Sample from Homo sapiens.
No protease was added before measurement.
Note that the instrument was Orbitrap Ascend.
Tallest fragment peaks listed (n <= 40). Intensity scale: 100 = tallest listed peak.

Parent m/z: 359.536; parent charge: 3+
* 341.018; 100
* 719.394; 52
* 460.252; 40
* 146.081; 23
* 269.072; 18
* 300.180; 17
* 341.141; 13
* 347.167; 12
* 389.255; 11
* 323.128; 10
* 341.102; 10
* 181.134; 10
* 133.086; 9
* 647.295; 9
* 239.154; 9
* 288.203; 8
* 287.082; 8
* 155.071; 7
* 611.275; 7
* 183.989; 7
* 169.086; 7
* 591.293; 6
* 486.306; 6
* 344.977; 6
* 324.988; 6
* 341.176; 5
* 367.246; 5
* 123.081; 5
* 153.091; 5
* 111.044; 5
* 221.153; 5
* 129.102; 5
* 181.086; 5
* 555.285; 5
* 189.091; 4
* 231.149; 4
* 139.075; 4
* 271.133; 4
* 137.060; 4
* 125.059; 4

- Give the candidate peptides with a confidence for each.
  1) KIFPMGDRL: very strong

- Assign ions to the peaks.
  y2 288.203
b3 389.255
y4 460.252
b4 486.306
y5 591.293

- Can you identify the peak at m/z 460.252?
  At m/z 460.252 the ion is y4, which denotes the last 4 residues (GDRL), charge 1+.

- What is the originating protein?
  Proteasome subunit beta type-3 (PSMB3, P49720), residues 41 to 49.

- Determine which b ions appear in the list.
  b3 and b4.

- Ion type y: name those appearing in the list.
  y2, y4 and y5.